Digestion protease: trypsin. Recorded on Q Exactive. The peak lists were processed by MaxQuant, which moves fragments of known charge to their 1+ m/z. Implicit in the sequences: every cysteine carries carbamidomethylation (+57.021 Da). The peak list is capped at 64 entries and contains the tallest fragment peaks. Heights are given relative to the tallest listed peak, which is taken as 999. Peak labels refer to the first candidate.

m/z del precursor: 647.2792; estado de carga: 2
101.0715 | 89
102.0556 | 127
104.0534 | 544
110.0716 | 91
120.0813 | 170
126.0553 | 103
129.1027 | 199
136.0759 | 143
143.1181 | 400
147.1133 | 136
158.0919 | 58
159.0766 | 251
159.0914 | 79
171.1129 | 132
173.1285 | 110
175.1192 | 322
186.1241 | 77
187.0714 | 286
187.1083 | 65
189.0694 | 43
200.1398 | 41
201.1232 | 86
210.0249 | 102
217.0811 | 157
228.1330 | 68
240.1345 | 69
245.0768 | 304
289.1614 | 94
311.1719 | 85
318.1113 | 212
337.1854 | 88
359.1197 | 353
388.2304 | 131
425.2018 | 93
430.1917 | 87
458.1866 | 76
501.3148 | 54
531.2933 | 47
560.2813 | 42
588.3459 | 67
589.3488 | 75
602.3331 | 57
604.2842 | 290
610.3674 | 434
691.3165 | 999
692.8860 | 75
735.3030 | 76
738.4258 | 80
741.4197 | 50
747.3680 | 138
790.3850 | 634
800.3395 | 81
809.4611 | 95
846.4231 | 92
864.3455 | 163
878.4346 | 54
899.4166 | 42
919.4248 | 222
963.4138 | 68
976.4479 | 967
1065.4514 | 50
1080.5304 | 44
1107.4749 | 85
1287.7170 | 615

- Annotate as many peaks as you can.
  y1 +R (175.1192), y5 (604.2842), y6 +S (691.3165), y7 +V (790.3850), y8 +E (919.4248), y9 +G (976.4479), b2 +DA (187.0714), b3 +M (318.1113), y1-NH3 (158.0919), a2 (159.0766), internal VS (187.1083), internal MG (189.0694), E immonium (102.0556), M immonium (104.0534), W immonium (159.0914)

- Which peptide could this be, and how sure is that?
  DAMGEVSGGWER
How sure: near certain, 99%
Not ruled out: none close